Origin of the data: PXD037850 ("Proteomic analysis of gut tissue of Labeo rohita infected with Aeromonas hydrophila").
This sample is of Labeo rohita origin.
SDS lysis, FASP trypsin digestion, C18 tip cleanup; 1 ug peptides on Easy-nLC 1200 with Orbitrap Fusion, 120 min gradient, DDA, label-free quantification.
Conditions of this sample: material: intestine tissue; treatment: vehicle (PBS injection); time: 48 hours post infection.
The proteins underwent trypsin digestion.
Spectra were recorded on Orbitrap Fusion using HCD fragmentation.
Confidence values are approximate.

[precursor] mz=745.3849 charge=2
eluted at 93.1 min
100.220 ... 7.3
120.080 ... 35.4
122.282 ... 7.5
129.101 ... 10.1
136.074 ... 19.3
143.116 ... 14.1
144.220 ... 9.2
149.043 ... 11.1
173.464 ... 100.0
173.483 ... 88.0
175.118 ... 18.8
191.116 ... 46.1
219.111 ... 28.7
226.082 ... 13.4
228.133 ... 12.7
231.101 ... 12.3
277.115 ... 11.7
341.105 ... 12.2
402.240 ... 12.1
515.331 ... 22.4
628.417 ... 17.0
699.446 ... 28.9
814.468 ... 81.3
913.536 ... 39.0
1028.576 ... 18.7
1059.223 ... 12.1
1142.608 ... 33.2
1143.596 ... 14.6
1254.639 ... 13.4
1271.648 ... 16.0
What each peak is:
* 120.080 = imm(F)
* 175.118 = y(1)
* 191.116 = a(2)
* 219.111 = b(2)
* 228.133 = int. LN
* 277.115 = int. FE
* 402.240 = y(3)
* 515.331 = y(4)
* 628.417 = y(5)
* 699.446 = y(6)
* 814.468 = y(7)
* 913.536 = y(8)
* 1028.576 = y(9)
* 1142.608 = y(10)
* 1254.639 = y(11)-NH3
* 1271.648 = y(11)
Leading candidate: AFENDVDALLNLR, 0.99
Modified residues: none
Calculated monoisotopic mass: 1488.7573 Da
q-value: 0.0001